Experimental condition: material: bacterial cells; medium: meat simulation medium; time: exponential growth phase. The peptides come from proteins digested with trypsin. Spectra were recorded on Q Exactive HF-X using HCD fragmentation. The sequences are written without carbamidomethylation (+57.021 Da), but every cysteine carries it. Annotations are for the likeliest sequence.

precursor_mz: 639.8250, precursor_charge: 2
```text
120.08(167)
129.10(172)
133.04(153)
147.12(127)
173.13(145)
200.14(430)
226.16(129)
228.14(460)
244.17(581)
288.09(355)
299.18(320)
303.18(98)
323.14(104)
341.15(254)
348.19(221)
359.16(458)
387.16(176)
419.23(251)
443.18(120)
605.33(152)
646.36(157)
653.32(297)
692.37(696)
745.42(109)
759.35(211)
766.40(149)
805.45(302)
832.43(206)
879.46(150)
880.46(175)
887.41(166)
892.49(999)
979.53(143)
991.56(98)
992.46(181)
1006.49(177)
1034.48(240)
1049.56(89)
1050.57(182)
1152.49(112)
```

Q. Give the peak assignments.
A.
mz,ion
892.49,y10
692.37,y8
228.14,int. VAG
359.16,a4
288.09,b3
805.45,y9
419.23,y5
348.19,y4
387.16,b4
129.10,y1-H2O
605.33,y7
147.12,y1
991.56,y11

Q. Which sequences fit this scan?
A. DN(deam)GVSISSVAGSGK, 0.90

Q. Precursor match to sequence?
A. The m/z should be 639.8122 in theory, so the error is +19.9 ppm.

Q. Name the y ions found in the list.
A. y1, y4, y5, y7, y8, y9, y10 and y11.